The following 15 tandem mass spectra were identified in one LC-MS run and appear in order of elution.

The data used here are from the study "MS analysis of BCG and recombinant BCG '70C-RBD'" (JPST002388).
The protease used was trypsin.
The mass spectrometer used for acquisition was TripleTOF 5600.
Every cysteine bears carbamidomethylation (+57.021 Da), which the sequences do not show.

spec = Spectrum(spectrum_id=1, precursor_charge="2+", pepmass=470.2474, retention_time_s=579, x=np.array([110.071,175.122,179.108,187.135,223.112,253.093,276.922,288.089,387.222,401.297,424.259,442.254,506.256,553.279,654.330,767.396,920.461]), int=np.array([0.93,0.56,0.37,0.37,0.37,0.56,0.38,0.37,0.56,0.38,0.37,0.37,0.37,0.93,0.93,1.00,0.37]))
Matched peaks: y5 at 553.28; y6 +T at 654.33; y7 +L at 767.40; b4 at 387.22; HD internal at 253.09; immonium H at 110.07
Putative peptide: TALTPGHDK [90%]
Formula: C40H66N12O14
Mass error: -2.0 ppm
Residues whose order the peaks leave open: T1-A2, P5-K9

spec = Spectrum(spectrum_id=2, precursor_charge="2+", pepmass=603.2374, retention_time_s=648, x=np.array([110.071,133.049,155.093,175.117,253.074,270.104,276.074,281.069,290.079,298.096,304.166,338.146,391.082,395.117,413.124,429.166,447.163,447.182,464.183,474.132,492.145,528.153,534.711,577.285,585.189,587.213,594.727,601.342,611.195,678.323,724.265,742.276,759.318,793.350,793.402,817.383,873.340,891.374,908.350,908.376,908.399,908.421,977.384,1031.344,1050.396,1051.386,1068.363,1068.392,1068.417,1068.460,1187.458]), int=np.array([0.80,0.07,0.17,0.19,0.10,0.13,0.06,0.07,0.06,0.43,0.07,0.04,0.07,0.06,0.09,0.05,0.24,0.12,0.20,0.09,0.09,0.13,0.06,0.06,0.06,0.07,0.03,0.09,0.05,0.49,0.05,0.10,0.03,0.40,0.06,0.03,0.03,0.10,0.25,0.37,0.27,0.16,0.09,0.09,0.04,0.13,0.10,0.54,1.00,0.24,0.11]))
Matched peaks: y1 +R at 175.12; y2 +E at 304.17; y4 +IC at 577.29; y5 +T at 678.32; y6 +D at 793.35; y7 +D at 908.38; y8 +C at 1068.42; y8++ at 534.71; b2 +HC at 298.10; b3 +D at 413.12; b4 +D at 528.15; b6 +TI at 742.28; b8 +CE at 1031.34; y3-NH3 at 447.16; y8-H2O at 1050.40; y8-NH3 at 1051.39; b3-H2O at 395.12; b5-H2O at 611.20; b6-H2O at 724.27; a2 at 270.10; precursor-NH3++ at 594.73; CE internal at 290.08; immonium H at 110.07
Putative peptide: HCDDTICER [99%]
Formula: C45H72N16O19S2
Mass error: +0.1 ppm
Residues whose order the peaks leave open: none

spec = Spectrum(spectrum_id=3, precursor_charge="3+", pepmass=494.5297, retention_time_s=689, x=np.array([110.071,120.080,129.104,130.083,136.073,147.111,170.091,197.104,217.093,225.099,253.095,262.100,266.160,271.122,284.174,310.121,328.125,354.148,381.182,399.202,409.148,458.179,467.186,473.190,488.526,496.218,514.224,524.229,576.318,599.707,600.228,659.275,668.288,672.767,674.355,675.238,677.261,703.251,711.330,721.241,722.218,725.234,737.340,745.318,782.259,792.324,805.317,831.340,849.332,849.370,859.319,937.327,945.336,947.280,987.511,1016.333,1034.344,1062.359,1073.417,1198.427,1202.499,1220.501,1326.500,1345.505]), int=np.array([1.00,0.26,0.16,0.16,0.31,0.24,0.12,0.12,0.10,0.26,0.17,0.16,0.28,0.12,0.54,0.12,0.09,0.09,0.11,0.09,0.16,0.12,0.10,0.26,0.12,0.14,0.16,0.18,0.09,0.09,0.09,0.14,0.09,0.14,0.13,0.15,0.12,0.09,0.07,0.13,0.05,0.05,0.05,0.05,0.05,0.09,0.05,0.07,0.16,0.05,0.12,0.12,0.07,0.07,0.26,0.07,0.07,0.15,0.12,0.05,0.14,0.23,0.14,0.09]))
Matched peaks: y1 +K at 147.11; y2 +H at 284.17; y3 +D at 399.20; y4 +D at 514.22; y6 +DY at 792.32; y7 +G at 849.33; y9 +SH at 1073.42; y10 +F at 1220.50; b3 +M(ox)NF at 409.15; b10 at 1198.43; b10++ at 599.71; y2-H2O at 266.16; y3-H2O at 381.18; y4-H2O at 496.22; y5-H2O at 659.28; y7-H2O at 831.34; y10-H2O at 1202.50; precursor-H2O+++ at 488.53; SH-CO internal at 197.10; SH internal at 225.10; immonium H at 110.07; immonium F at 120.08; immonium Y at 136.07
Putative peptide: M(ox)NFSHGDYDDHK [99%]
Formula: C62H84N18O23S
Mass error: -0.3 ppm
Residues whose order the peaks leave open: M1-N2, S4-H5, D7-Y8

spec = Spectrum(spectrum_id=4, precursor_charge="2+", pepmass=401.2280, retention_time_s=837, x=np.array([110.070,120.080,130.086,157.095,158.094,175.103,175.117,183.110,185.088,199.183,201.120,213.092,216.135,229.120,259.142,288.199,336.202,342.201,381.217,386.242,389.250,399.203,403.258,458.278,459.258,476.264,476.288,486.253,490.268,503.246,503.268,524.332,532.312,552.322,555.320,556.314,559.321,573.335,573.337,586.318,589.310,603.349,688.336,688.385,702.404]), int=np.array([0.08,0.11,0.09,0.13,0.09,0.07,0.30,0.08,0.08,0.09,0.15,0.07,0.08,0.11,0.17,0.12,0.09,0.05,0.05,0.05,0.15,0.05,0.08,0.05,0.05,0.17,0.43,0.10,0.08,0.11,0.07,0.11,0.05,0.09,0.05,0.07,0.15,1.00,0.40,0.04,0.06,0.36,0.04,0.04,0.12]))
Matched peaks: y1 +R at 175.12; y3 +LT at 389.25; y4 +S at 476.29; y5 +P at 573.34; b2 +ID at 229.12; y1-NH3 at 158.09; y2-NH3 at 259.14; y4-H2O at 458.28; y4-NH3 at 459.26; y5-H2O at 555.32; y5-NH3 at 556.31; a2 at 201.12
Putative peptide: IDPSLTR [90%]
Formula: C34H60N10O12
Mass error: +2.8 ppm
Residues whose order the peaks leave open: I1-D2, L5-T6

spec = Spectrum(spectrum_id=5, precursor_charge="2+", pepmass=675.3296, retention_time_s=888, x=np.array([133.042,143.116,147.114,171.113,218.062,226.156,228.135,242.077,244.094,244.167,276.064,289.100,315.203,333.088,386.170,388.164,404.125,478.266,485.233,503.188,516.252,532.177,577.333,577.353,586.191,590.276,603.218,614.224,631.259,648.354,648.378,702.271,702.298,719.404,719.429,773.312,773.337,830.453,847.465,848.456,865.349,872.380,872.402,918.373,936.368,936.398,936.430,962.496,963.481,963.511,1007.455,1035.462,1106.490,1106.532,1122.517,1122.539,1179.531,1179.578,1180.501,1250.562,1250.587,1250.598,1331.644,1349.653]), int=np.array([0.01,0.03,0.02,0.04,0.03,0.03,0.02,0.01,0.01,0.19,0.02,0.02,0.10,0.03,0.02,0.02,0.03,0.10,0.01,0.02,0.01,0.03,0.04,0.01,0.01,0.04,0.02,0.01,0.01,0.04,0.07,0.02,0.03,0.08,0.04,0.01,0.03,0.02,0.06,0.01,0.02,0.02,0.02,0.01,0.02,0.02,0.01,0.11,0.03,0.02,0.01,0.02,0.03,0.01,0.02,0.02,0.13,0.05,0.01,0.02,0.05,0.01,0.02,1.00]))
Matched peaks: y1 +K at 147.11; y2 +P at 244.17; y3 +A at 315.20; y4 +Y at 478.27; y5 +V at 577.33; y6 +A at 648.38; y7 +A at 719.40; y8 +Q at 847.47; y9 +D at 962.50; y10 +C at 1122.52; y11 +G at 1179.53; y11++ at 590.28; y12 +A at 1250.59; b2 +VA at 171.11; b3 +G at 228.14; b4 +C at 388.16; b5 +D at 503.19; b6 +Q at 631.26; b7 +A at 702.30; b8 +A at 773.34; b9 +V at 872.40; b10 +Y at 1035.46; b11 +A at 1106.49; y2-H2O at 226.16; y8-NH3 at 830.45; b6-NH3 at 614.22; a2 at 143.12; precursor at 1349.65; DQ internal at 244.09; CD internal at 276.06; GCD internal at 333.09; DQAA internal at 386.17; CDQ internal at 404.13; immonium C(cam) at 133.04
Putative peptide: VAGCDQAAVYAPK [99%]
Formula: C58H92N16O19S
Mass error: +0.1 ppm
Residues whose order the peaks leave open: none

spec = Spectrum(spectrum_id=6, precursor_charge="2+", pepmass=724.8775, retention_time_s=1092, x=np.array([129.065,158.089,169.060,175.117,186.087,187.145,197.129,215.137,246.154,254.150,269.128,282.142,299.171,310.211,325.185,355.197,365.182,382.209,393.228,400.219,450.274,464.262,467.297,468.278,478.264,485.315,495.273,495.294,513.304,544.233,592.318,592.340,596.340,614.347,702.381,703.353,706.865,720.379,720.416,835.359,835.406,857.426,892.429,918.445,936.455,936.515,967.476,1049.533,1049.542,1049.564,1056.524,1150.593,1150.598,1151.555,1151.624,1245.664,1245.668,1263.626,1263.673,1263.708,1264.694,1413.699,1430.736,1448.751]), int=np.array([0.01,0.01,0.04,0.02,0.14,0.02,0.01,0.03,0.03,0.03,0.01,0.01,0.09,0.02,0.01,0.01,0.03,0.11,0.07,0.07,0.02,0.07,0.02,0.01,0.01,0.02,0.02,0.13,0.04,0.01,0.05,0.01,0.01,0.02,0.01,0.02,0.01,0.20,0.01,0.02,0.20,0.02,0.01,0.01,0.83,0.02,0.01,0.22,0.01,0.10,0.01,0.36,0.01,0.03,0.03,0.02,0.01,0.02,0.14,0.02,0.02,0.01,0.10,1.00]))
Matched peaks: y1 +R at 175.12; y2 +A at 246.15; y3 +F at 393.23; y4 +A at 464.26; y5 +Q at 592.32; y6 +Q at 720.38; y7 +D at 835.41; y8 +T at 936.46; y9 +I at 1049.53; y10 +T at 1150.59; y11 +L at 1263.67; b2 +GQ at 186.09; b3 +L at 299.17; b4 +T at 400.22; b5 +I at 513.30; b6 +T at 614.35; b8 +DQ at 857.43; b10 +QA at 1056.52; y6-NH3 at 703.35; y8-H2O at 918.45; y11-H2O at 1245.66; b2-NH3 at 169.06; b3-NH3 at 282.14; b4-H2O at 382.21; b5-H2O at 495.29; b6-H2O at 596.34; b9-H2O at 967.48; precursor at 1448.75; LT-CO internal at 187.15; LT-H2O internal at 197.13; LT internal at 215.14
Putative peptide: GQLTITDQQAFAR [99%]
Formula: C62H101N19O21
Mass error: -1.0 ppm
Residues whose order the peaks leave open: G1-Q2

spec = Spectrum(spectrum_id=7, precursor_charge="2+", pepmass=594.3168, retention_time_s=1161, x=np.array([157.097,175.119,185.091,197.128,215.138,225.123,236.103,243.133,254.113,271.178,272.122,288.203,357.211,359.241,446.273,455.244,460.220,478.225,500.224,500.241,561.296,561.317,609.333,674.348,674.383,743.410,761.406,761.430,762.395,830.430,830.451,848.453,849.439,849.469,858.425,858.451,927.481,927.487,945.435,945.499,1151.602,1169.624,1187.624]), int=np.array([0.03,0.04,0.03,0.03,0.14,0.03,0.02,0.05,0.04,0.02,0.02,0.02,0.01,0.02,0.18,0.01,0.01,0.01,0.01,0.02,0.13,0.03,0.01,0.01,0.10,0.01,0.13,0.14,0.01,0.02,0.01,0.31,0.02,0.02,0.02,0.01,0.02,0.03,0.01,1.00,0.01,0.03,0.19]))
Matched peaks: y1 +R at 175.12; y2 +L at 288.20; y3 +A at 359.24; y4 +S at 446.27; y5 +D at 561.30; y6 +L at 674.38; y7 +S at 761.41; y8 +S at 848.45; y9 +P at 945.50; b2 +EL at 243.13; y2-NH3 at 271.18; y7-H2O at 743.41; y8-H2O at 830.43; y9-H2O at 927.49; b2-H2O at 225.12; b6-H2O at 609.33; a2 at 215.14; precursor at 1187.62; PS-CO internal at 157.10; PS internal at 185.09; PSS-H2O internal at 254.11; PSS internal at 272.12
Putative peptide: ELPSSLDSALR [99%]
Formula: C50H86N14O19
Mass error: -0.3 ppm
Residues whose order the peaks leave open: E1-L2

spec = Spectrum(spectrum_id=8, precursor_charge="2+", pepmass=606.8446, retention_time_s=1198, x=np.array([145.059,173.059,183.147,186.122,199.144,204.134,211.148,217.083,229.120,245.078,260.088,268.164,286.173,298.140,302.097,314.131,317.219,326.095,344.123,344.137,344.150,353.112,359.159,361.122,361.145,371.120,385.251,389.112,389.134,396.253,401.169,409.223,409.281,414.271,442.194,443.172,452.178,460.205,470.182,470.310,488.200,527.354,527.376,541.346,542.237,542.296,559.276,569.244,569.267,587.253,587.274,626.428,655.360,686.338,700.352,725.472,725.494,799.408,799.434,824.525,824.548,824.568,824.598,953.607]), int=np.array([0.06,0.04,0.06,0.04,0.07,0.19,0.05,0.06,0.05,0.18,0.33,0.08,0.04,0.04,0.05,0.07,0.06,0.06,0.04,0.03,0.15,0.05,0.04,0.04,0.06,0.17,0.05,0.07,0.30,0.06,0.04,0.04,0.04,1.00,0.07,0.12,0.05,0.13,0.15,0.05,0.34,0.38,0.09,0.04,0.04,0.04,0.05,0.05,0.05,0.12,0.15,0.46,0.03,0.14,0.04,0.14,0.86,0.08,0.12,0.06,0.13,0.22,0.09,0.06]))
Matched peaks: y2 +GK at 204.13; y3 +I at 317.22; y4 +P at 414.27; y5 +L at 527.35; y6 +V at 626.43; y7 +V at 725.49; y8 +V at 824.57; y9 +E at 953.61; b2 +SG at 145.06; b3 +D at 260.09; b4 +E at 389.13; b5 +V at 488.20; b6 +V at 587.27; b7 +V at 686.34; b8 +L at 799.41; y2-H2O at 186.12; b4-H2O at 371.12; b5-H2O at 470.18; b6-H2O at 569.27; a5 at 460.21; a6 at 559.28; VV internal at 199.14; DE-CO internal at 217.08; EV internal at 229.12; DE internal at 245.08; PIG internal at 268.16; GDE internal at 302.10; GDEV internal at 401.17; VVLP internal at 409.28
Putative peptide: SGDEVVVLPIGK [99%]
Formula: C54H93N13O18
Mass error: -1.2 ppm
Residues whose order the peaks leave open: S1-G2, G11-K12

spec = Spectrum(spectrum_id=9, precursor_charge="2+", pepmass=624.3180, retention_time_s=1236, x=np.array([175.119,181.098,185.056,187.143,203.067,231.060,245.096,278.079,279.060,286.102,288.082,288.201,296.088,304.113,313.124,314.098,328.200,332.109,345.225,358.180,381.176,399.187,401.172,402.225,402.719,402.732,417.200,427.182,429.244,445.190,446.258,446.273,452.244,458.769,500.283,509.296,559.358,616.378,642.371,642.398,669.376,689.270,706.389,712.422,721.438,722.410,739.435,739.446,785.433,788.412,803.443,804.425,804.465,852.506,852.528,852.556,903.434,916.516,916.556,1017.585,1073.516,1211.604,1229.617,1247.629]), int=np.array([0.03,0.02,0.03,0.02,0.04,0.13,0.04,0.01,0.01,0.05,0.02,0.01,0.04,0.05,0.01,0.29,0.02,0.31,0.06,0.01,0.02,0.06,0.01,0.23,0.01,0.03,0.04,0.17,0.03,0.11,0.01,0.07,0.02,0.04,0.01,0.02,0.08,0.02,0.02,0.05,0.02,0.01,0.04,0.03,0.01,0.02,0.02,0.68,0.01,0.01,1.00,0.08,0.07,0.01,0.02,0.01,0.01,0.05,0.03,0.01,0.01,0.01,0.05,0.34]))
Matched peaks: y1 +R at 175.12; y2 +I at 288.20; y3 +G at 345.23; y4 +T at 446.27; y5 +L at 559.36; y6 +M(ox) at 706.39; y7 +P at 803.44; y7++ at 402.23; y8 +L at 916.52; y8++ at 458.77; y9 +T at 1017.59; y9++ at 509.30; b2 +DD at 231.06; b3 +T at 332.11; b4 +L at 445.19; b6 +PM(ox) at 689.27; b10 at 1073.52; y3-NH3 at 328.20; y4-NH3 at 429.24; y7-CH4SO at 739.45; y7-H2O at 785.43; y8-CH4SO at 852.53; y9-H2O++ at 500.28; b3-H2O at 314.10; b4-H2O at 427.18; a2 at 203.07; a3 at 304.11; a4 at 417.20; precursor at 1247.63; PM(ox) internal at 245.10; LPM(ox) internal at 358.18
Putative peptide: DDTLPM(ox)LTGIR [99%]
Formula: C52H90N14O19S
Mass error: -1.0 ppm
Residues whose order the peaks leave open: none

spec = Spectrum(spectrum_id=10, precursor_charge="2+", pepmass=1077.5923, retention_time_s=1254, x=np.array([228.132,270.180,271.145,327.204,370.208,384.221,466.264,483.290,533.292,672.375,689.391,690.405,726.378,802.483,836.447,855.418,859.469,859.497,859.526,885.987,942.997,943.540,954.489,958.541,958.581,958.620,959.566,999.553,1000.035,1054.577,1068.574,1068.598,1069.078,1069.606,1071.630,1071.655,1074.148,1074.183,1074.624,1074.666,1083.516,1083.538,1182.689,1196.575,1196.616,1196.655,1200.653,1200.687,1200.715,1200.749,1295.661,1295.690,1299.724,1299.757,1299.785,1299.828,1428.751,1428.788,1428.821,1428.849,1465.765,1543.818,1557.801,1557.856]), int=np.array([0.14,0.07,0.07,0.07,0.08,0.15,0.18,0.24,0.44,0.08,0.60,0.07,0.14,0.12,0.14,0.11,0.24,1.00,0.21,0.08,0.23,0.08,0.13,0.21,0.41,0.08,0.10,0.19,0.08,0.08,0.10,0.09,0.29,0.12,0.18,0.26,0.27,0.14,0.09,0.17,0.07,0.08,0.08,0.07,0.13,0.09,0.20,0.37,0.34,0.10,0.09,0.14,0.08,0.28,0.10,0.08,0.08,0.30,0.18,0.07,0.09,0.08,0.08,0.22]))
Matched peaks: y5 at 533.29; y6 +R at 689.39; y7 +I at 802.48; y8 +G at 859.50; y9 +V at 958.58; y10 +I at 1071.66; y11 +E at 1200.69; y12 +V at 1299.76; y13 +E at 1428.82; y14 +E at 1557.86; y15++ +N at 836.45; y16++ +V at 885.99; y17++ +N at 943.00; y18++ +I at 999.55; b3 +GVI at 270.18; b4 +N at 384.22; b5 +V at 483.29; b7 +NE at 726.38; b8 +E at 855.42; b9 +V at 954.49; b10 +E at 1083.54; b11 +I at 1196.62; b12 +V at 1295.69; b14 +GI at 1465.77; y6-NH3 at 672.38; y11-H2O at 1182.69; b5-NH3 at 466.26; precursor-H2O++ at 1068.60; precursor-NH3++ at 1069.08; IN internal at 228.13; VIN internal at 327.20
Putative peptide: GVINVNEEVEIVGIRPSTTK [99%]
Formula: C93H160N26O32
Mass error: +0.4 ppm
Residues whose order the peaks leave open: G1-V2, P16-K20

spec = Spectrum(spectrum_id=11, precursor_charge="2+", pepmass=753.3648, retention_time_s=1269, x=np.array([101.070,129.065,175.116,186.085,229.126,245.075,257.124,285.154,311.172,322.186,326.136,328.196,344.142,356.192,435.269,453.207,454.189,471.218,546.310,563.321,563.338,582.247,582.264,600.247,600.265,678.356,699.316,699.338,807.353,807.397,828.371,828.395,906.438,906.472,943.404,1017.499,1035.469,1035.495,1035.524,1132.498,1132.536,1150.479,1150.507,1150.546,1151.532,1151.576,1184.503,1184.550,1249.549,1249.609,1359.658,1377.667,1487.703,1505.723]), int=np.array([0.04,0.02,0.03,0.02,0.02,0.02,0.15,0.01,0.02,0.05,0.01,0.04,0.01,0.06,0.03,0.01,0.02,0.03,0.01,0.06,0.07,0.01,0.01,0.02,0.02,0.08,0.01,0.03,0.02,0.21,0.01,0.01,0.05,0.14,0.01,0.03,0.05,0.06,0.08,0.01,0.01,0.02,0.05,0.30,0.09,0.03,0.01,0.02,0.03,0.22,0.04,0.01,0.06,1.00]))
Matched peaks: y1 +R at 175.12; y2 +F at 322.19; y3 +L at 435.27; y4 +Q at 563.34; y5 +D at 678.36; y6 +E at 807.40; y7 +V at 906.47; y8 +E at 1035.52; y9 +D at 1150.55; y10 +V at 1249.61; y11 +Q at 1377.67; b2 +AG at 129.07; b3 +Q at 257.12; b4 +V at 356.19; b5 +D at 471.22; b6 +E at 600.27; b7 +V at 699.34; b8 +E at 828.37; b9 +D at 943.40; b11 +QL at 1184.55; y4-NH3 at 546.31; y8-H2O at 1017.50; y9-H2O at 1132.54; y11-H2O at 1359.66; b5-H2O at 453.21; b5-NH3 at 454.19; b6-H2O at 582.25; a2 at 101.07; a3 at 229.13; a4 at 328.20; precursor at 1505.72; DE internal at 245.08; GQV internal at 285.15; VDE-H2O internal at 326.14; VDE internal at 344.14
Putative peptide: AGQVDEVEDQLFR [99%]
Formula: C64H100N18O24
Mass error: -0.5 ppm
Residues whose order the peaks leave open: A1-G2

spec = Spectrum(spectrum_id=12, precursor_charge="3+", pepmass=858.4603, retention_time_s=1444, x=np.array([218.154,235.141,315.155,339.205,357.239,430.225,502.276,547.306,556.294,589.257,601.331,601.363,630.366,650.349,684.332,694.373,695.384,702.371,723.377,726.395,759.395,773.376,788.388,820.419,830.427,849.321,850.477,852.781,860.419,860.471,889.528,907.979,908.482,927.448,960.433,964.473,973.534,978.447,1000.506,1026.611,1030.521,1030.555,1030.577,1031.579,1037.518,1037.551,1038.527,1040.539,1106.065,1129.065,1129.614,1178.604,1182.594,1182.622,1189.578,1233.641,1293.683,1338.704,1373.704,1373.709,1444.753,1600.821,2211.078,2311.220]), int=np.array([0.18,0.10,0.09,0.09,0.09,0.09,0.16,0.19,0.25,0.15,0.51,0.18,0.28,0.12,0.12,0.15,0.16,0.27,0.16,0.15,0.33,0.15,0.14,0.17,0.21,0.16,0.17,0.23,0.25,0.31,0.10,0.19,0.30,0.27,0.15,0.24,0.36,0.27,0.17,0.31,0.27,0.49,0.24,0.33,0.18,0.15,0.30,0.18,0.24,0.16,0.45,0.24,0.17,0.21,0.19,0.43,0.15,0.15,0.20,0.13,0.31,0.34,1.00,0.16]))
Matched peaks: y2 +AK at 218.15; y6 at 630.37; y7 +E at 759.40; y9 +LT at 973.53; y10 +G at 1030.56; y11 +V at 1129.61; y23 at 2311.22; b5 at 502.28; b6 +V at 601.33; b9 +FTD at 964.47; b11 +PQ at 1189.58; b13 +IA at 1373.71; b14 +A at 1444.75; b16 +VG at 1600.82; a2 at 235.14; precursor-NH3+++ at 852.78; PQI internal at 339.21
Putative peptide: YVPAAVFTDPQIAAVGLTENQAVAK [99%]
Formula: C117H185N29O36
Mass error: +2.1 ppm
Residues whose order the peaks leave open: Y1-V2, P3-A5, F7-D9, P10-Q11, I12-A13, L17-T18, N20-V23, A24-K25

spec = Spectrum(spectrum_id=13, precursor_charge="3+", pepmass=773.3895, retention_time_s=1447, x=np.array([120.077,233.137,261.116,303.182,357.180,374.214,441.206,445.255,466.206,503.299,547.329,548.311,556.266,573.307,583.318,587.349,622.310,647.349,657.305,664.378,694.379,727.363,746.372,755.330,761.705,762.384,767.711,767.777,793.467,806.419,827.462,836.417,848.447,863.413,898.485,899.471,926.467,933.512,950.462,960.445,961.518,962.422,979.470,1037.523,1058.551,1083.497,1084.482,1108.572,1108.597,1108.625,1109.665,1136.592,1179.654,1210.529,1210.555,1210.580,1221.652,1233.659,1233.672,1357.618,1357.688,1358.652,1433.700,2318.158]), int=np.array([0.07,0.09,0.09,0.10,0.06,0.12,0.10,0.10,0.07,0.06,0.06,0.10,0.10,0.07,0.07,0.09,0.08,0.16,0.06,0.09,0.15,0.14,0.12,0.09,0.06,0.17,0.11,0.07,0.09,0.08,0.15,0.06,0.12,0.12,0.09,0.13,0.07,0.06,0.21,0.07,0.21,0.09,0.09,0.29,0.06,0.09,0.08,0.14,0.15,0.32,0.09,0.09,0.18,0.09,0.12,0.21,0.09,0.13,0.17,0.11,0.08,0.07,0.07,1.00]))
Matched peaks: y2 +QR at 303.18; y3 +A at 374.21; y4 +A at 445.26; y6 +TT at 647.35; y7 +D at 762.38; y8 +T at 863.41; y9 +S at 950.46; y12 +PYF at 1357.62; b6 at 587.35; b9 +GM(ox)G at 848.45; b10 +L at 961.52; b11 +P at 1058.55; b12 +Y at 1221.65; y13-NH3++ at 727.36; precursor-NH3+++ at 767.71; precursor at 2318.16
Putative peptide: VVIFGAGM(ox)GLPYFSTDTTAAQR [99%]
Formula: C104H160N26O32S
Mass error: +2.3 ppm
Residues whose order the peaks leave open: V1-A6, G7-G9, Q21-R22

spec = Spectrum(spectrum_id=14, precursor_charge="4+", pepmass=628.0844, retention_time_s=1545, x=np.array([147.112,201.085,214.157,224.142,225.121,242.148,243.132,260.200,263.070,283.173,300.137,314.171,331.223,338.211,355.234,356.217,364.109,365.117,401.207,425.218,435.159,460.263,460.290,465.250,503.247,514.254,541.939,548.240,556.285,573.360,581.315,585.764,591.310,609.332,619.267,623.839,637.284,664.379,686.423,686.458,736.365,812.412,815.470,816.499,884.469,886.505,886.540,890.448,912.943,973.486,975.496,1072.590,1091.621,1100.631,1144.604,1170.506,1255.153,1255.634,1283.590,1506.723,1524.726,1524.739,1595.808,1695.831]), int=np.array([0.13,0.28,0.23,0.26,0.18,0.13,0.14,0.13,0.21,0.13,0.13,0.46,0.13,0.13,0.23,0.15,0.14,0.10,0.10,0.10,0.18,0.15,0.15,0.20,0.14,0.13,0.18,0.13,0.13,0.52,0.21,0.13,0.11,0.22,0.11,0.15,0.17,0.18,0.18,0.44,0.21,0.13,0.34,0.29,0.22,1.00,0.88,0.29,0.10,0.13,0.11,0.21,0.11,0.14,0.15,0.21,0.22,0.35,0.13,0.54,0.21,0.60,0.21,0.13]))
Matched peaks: y1 +K at 147.11; y2 +I at 260.20; y5 +IEA at 573.36; y6 +L at 686.46; y8 +AE at 886.54; y10 +DV at 1100.63; b2 +QL at 242.15; b3 +L at 355.23; b11++ at 581.32; b14 +TM(ox)D at 1524.74; b15++ +V at 812.41; b2-H2O at 224.14; b2-NH3 at 225.12; b3-NH3 at 338.21; b6-H2O at 664.38; b10-H2O at 1072.59; b11-NH3 at 1144.60; b14-H2O at 1506.72; a2 at 214.16; precursor-NH3++++ at 623.84; AEL internal at 314.17; ELI internal at 356.22; ATM(ox)D internal at 435.16
Putative peptide: QLLPTEHTAVATM(ox)DVAELIEAIK [90%]
Formula: C110H185N27O37S
Mass error: -2.4 ppm
Residues whose order the peaks leave open: Q1-L2, P4-A11, T12-M13, A16-E17, I19-A21

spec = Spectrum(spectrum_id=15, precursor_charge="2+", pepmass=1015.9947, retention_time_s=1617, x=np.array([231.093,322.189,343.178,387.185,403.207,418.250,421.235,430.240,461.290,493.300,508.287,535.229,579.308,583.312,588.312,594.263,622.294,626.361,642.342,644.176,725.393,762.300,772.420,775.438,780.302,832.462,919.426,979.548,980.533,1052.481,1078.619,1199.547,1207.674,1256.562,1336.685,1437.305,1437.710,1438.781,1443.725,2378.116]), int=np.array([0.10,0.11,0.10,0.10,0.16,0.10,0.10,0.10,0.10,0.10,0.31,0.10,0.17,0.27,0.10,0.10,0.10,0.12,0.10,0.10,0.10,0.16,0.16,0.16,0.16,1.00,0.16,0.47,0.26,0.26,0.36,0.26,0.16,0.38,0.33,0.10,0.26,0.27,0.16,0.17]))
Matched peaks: y2 +FR at 322.19; y4 +SV at 508.29; y7 +PVA at 775.44; y8 +G at 832.46; y9 +F at 979.55; y10 +V at 1078.62; y11 +E at 1207.67; y12 +E at 1336.69; y13 +T at 1437.71; b5 at 594.26; b9 at 1052.48; b10 +F at 1199.55; b11 +G at 1256.56
Putative peptide: DMALYTEEVFGPVASVFR [90%]
Formula: C93H139N21O28S
Mass error: -3.5 ppm
Residues whose order the peaks leave open: D1-Y5, P12-A14, S15-V16, F17-R18